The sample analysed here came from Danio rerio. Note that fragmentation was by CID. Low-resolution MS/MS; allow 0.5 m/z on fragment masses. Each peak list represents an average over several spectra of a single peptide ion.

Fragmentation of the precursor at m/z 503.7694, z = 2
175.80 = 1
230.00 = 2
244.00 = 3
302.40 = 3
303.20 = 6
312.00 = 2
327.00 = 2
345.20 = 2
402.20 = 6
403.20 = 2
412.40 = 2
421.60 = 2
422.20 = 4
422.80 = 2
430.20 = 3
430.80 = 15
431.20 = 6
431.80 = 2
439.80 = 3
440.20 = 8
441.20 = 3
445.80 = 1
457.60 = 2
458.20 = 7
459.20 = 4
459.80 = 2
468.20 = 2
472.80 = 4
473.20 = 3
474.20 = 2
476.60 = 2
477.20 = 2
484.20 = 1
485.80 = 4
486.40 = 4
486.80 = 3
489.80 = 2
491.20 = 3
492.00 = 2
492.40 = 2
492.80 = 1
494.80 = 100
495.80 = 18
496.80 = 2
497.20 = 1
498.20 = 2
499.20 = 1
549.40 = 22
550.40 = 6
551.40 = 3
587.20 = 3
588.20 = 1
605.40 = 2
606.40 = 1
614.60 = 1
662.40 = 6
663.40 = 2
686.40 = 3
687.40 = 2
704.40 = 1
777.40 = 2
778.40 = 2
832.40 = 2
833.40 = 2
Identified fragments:
* 303.20 = y2 +QR
* 402.20 = y3 +V
* 549.40 = y4 +F
* 662.40 = y5 +I
* 777.40 = y6 +D
* 439.80 = y7²⁺ +T
* 458.20 = b5
* 605.40 = b6 +F
* 832.40 = b8 +VQ
* 430.80 = y7-H2O²⁺
* 440.20 = b5-H2O
* 587.20 = b6-H2O
* 686.40 = b7-H2O
* 430.20 = a5
* 494.80 = precursor-H2O²⁺
* 403.20 = y3 13C
* 441.20 = b5-H2O 13C
* 550.40 = y4 13C
* 663.40 = y5 13C
Match: AGTDIFVQR
Confidence: very strong, 99%
Next best: none in contention
Mods: none; Calculated monoisotopic mass: 1005.5243 Da; Cleavages seen: 7 of 8; Protein: Glycine amidinotransferase, mitochondrial (gatm, Q6PH19); Residues: 260-268; Protein's organism: Danio rerio